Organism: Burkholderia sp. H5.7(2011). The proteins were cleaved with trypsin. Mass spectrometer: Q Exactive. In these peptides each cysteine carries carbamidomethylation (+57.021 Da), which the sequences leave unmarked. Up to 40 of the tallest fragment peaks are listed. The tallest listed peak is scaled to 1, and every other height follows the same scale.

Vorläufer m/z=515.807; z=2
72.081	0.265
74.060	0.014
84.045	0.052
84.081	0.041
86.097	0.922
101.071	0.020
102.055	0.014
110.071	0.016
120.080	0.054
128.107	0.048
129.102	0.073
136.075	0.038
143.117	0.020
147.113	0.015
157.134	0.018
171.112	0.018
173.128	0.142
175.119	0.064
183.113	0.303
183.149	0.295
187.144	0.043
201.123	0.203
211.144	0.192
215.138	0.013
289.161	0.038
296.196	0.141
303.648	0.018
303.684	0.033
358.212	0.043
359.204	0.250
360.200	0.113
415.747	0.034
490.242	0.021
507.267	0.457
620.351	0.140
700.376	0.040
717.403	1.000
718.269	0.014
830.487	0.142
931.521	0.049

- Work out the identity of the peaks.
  {"y1": 175.12, "y2": 289.16, "y5": 620.35, "y6": 717.40, "y6^2+": 359.20, "y7": 830.49, "y7^2+": 415.75, "b2": 201.12, "y6-17": 700.38, "b2-18": 183.11, "b3-18": 296.20, "a2": 173.13, "int LP-28": 183.15, "int LP": 211.14, "imm(L/I)": 86.10, "imm(F)": 120.08}

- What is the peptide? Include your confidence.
  - SILPAFLNR	high

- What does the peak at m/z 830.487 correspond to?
  Identity of m/z 830.487: y7 - the last 7 residues (LPAFLNR), charge 1+.

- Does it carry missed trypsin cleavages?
  None.

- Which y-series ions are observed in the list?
  y1, y2, y5, y6 and y7.

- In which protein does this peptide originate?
  P-type DNA transfer ATPase VirB11 (E3D37_42460, A0AAX2RB72, Burkholderia cepacia), residues 2 to 10.